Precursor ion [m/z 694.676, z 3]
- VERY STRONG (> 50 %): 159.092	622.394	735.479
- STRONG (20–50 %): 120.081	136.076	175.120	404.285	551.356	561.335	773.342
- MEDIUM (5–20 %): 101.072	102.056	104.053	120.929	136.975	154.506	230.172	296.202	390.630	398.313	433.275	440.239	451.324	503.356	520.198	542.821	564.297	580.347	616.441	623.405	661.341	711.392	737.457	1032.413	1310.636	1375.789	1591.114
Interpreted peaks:
175.120: y1 +R
440.239: y3 +QH
773.342: y6 +MSD
1032.413: y9 +SGD
404.285: b1 +[TMTpro]-V
551.356: b2 +F
622.394: b3 +A
735.479: b4 +L
101.072: imm. Q
102.056: imm. E
104.053: imm. M
120.081: imm. F
159.092: imm. W
Candidate peptides:
#1 [TMTpro]-VFALWESGDMSDQHR (99%)
Mods: a TMTpro tag on the N-terminus | Chemical formula: C85[13C]7H137N23[15N]2O28S | Monoisotopic mass: 2080.9961 Da | Intensity explained: 61% | Source protein: DNA-directed RNA polymerase III subunit RPC5 (Polr3e, Q9CZT4) | Observed mass: 2081.006 Da

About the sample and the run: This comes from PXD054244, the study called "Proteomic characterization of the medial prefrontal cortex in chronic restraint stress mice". The sample was sourced from Mus musculus. The sample was digested using trypsin. The experiment used Orbitrap Fusion Lumos as its mass spectrometer.